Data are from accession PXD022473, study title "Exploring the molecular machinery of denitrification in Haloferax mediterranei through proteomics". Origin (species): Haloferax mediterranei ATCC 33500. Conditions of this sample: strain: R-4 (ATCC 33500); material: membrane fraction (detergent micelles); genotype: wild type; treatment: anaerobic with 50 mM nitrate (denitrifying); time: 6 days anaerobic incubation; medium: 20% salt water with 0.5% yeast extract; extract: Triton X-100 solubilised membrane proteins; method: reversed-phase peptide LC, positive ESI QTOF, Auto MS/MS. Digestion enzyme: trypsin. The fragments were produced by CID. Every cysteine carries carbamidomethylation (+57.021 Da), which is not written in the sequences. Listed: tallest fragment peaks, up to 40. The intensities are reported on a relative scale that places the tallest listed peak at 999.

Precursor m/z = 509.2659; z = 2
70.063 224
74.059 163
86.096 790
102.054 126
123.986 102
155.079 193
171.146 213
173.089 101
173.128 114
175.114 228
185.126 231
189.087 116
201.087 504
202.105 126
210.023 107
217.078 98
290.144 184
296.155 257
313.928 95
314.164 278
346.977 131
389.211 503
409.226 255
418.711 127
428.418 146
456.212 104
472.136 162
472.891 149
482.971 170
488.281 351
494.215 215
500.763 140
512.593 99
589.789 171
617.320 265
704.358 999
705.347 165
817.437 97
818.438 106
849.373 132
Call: EAISEVVDR
Estimated confidence: high
Close rivals: none
Modifications: none
Elemental formula: C42H72N12O17
Precursor error: +3.3 ppm
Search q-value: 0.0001
Source protein: Glutamyl-tRNA(Gln) amidotransferase subunit E (gatE, I3R8K8)
Residues: 571-579
Neutral mass: 1016.517 Da
Residues the ladder does not order: E1-A2, D8-R9
Explained peaks:
290.144,y2
389.211,y3
488.281,y4
617.320,y5
704.358,y6
817.437,y7
409.226,y7++
201.087,b2
296.155,b3-H2O
102.054,a1
173.089,a2
185.126,int. AI
86.096,Imm-L/I